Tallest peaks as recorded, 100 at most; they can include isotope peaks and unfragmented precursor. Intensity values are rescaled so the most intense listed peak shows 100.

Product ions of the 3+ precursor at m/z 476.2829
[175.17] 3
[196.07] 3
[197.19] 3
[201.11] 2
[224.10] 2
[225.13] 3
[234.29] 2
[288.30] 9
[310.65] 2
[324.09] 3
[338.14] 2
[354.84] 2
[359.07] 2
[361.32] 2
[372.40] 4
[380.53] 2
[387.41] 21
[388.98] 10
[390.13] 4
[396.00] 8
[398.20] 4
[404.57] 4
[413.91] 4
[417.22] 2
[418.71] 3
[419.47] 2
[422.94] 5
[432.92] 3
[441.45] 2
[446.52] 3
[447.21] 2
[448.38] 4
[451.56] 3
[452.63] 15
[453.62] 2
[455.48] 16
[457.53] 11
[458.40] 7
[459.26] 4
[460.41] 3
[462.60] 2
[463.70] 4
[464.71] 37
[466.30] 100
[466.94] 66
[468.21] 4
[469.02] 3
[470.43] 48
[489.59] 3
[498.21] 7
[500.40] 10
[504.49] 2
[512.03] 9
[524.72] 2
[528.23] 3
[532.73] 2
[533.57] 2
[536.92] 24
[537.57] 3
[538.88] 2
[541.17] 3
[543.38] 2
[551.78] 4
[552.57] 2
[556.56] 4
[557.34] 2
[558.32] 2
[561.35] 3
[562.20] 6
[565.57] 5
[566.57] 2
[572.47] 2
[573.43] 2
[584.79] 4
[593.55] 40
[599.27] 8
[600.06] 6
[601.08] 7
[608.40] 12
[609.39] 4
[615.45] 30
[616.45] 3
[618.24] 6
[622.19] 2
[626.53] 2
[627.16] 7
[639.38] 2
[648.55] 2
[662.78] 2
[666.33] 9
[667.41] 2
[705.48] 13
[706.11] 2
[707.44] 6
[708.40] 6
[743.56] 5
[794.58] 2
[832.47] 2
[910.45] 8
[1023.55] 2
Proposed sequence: QILNNTKDIVLR (99%)
Elemental formula: C62H111N19O19
Precursor mass error: -2.4 ppm
Bonds covered: 9 of 11
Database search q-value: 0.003
Protein match: ATP-dependent (S)-NAD(P)H-hydrate dehydratase (A0A8W8LG65)
Position in protein: 145-156
Labelled peaks: 175.17 is y1; 288.30 is y2; 387.41 is y3; 500.40 is y4; 615.45 is y5; 743.56 is y6; 372.40 is y6(2+); 422.94 is y7(2+); 536.92 is y9(2+); 593.55 is y10(2+); 396.00 is y10(3+); 464.71 is b8(2+); 666.33 is b6-H2O; 455.48 is b8-H2O(2+); 512.03 is b9-H2O(2+); 470.43 is parent-H2O(3+); 616.45 is y5 iso1; 667.41 is b6-H2O iso1

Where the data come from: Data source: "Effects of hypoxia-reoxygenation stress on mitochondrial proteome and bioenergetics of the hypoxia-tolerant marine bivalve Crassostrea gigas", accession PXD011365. The sample material stems from Magallana gigas. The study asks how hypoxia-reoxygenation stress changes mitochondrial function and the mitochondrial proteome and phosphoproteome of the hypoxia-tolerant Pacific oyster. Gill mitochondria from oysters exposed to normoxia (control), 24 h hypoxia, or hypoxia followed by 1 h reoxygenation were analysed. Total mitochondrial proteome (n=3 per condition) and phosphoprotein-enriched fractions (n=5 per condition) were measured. Conditions of this sample: material: gill mitochondria. Cleavage enzyme: trypsin. The spectra were recorded with CID fragmentation. Fragment m/z values are accurate only to about 0.5.